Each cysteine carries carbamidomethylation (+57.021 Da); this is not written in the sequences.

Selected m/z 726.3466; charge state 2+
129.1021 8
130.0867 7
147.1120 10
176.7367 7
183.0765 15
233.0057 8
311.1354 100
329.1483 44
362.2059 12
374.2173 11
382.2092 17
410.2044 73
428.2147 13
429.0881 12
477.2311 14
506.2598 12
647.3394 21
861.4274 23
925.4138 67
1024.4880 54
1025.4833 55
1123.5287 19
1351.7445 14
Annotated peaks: 129.1021 [y1-H2O]; 130.0867 [y1-NH3]; 147.1120 [y1]; 183.0765 [b2-H2O]; 311.1354 [b3-H2O]; 329.1483 [b3]; 362.2059 [y4]; 410.2044 [b4-H2O]; 428.2147 [b4]; 477.2311 [y5]; 647.3394 [y7]; 925.4138 [y9]; 1024.4880 [y10]; 1025.4833 [y10 iso1]; 1123.5287 [y11]
Candidate: EAQVVMM[Oxidation]GLDSAGK, 65%; or EAQVVM[Oxidation]MGLDSAGK, 30%
Too few site-determining ions to place the modification firmly.

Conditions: Material from Homo sapiens was analysed. Note that fragmentation was by HCD.